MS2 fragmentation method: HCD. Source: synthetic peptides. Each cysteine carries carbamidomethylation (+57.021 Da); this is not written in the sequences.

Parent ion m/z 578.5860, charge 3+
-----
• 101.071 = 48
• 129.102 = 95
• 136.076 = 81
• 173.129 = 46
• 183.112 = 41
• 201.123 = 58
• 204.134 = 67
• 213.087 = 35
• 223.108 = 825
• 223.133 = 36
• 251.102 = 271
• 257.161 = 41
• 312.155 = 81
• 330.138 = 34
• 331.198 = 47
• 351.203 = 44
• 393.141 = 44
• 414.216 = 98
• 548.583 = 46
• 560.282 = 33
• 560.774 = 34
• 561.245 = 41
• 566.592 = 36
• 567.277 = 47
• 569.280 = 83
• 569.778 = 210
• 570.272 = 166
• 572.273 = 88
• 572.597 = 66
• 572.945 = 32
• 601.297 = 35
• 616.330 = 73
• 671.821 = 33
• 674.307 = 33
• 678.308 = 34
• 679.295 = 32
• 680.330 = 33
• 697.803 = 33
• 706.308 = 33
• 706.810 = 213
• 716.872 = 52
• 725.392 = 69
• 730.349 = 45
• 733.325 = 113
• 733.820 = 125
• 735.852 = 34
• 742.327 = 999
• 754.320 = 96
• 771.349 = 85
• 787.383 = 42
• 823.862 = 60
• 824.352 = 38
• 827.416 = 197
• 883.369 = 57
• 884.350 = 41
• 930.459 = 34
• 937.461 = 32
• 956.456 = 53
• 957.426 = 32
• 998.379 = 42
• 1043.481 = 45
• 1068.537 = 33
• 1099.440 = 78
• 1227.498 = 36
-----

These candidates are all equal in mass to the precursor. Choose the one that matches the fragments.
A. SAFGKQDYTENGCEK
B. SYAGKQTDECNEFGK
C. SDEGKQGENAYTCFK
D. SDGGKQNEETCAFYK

Answer: B

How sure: firm, 99%
Peak assignments:
* 101.071 = immonium Q
* 129.102 = y1-18
* 136.076 = immonium Y
* 204.134 = y2
* 223.108 = a2
* 251.102 = b2
* 257.161 = int(KQ)
* 351.203 = y3
* 678.308 = y11^2+
* 697.803 = y12-18^2+
* 706.810 = y12^2+
* 733.325 = y13-18^2+
* 733.820 = y13-17^2+
* 742.327 = y13^2+
* 754.320 = y6
* 823.862 = y14^2+
* 883.369 = y7
* 998.379 = y8
* 1099.440 = y9
* 1227.498 = y10